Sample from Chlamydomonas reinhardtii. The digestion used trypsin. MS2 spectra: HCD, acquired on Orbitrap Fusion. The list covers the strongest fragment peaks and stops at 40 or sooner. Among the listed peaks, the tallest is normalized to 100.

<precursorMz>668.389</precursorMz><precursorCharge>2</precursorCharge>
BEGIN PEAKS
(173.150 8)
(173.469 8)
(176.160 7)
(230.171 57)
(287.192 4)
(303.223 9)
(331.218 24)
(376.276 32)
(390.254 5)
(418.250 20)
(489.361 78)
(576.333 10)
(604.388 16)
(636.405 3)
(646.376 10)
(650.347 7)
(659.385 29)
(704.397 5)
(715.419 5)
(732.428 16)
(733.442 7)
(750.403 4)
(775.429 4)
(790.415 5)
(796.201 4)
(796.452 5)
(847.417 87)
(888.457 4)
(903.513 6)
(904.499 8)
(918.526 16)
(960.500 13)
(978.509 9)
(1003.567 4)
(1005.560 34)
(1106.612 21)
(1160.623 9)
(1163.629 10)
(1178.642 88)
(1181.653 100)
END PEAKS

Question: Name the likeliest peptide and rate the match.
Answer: [TMT6plex]-TSWQDLK[TMT6plex]
Match probability: 0.95

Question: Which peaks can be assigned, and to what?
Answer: 230.171 intact tag, 303.223 a(1), 331.218 b(1), 376.276 y(1), 390.254 a(2), 418.250 b(2), 489.361 y(2), 576.333 a(3), 604.388 y(3), 659.385 p-H2O^2, 715.419 y(4)-NH3, 847.417 b(5), 918.526 y(5), 960.500 b(6), 1005.560 y(6)

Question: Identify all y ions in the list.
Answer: y1, y2, y3, y5 and y6.